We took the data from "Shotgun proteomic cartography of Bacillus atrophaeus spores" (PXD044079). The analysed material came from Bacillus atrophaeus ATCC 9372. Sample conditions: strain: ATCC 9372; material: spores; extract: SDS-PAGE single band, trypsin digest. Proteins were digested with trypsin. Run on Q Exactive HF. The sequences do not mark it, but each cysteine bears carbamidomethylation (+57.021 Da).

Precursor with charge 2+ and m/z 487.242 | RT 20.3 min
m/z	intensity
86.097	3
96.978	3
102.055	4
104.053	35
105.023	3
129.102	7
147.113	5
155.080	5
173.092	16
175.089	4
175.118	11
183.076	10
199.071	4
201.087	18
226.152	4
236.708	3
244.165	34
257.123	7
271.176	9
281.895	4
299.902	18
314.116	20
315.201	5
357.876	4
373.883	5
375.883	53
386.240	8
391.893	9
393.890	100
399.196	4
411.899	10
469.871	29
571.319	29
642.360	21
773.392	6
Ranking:
  EAMAGQAAPK (confidence 99%)
Modified residues: none; Chemical formula: C40H68N12O14S; Calculated mass: 972.4699 Da; Cleavages seen: 7 of 9; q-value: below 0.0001; Measured neutral mass: 972.469 Da; Order taken from the database: E1-A2, G5-Q6
Assignments: [(102.055, "a1+"), (104.053, "imm. M"), (129.102, "y1-H2O+"), (147.113, "y1+"), (173.092, "a2+"), (183.076, "b2-H2O+"), (201.087, "b2+"), (244.165, "y2+"), (257.123, "AGQ internal"), (314.116, "b3-H2O+"), (315.201, "y3+"), (386.240, "y4+"), (571.319, "y6+"), (642.360, "y7+"), (773.392, "y8+")]